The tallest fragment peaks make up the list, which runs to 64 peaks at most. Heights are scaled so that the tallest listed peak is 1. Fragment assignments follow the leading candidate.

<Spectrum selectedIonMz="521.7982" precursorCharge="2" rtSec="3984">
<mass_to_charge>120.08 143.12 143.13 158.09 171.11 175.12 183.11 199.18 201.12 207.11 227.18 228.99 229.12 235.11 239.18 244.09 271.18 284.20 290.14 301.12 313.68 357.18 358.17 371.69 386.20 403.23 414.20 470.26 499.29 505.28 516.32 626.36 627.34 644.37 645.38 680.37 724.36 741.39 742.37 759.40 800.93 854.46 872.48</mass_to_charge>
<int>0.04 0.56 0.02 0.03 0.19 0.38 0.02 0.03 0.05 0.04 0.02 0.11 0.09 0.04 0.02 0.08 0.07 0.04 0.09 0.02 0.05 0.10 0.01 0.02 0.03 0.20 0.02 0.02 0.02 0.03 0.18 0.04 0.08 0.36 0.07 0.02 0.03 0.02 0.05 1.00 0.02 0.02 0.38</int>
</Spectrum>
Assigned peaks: 175.12 (y1) | 290.14 (y2) | 403.23 (y3) | 516.32 (y4) | 644.37 (y5) | 759.40 (y6) | 872.48 (y7) | 171.11 (b2) | 284.20 (b3) | 158.09 (y1-NH3) | 386.20 (y3-NH3) | 499.29 (y4-NH3) | 626.36 (y5-H2O) | 627.34 (y5-NH3) | 313.68 (y5-H2O++) | 741.39 (y6-H2O) | 742.37 (y6-NH3) | 371.69 (y6-NH3++) | 143.12 (a2) | 199.18 (LI-CO internal) | 201.12 (ID-CO internal) | 227.18 (LI internal) | 229.12 (ID internal) | 244.09 (DQ internal) | 357.18 (IDQ internal)
Proposed peptide: GLIDQILDR
Assignment confidence: firm, 99%
Not ruled out: -
Molecular formula: C45H79N13O15; Calculated mass: 1041.5819 Da; Precursor mass error: -0.0 ppm; Explained intensity: 87%; Bond coverage: 7 of 8; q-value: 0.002

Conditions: Protein cleavage by trypsin. Acquisition details: instrument Orbitrap Exploris 480, fragmentation HCD.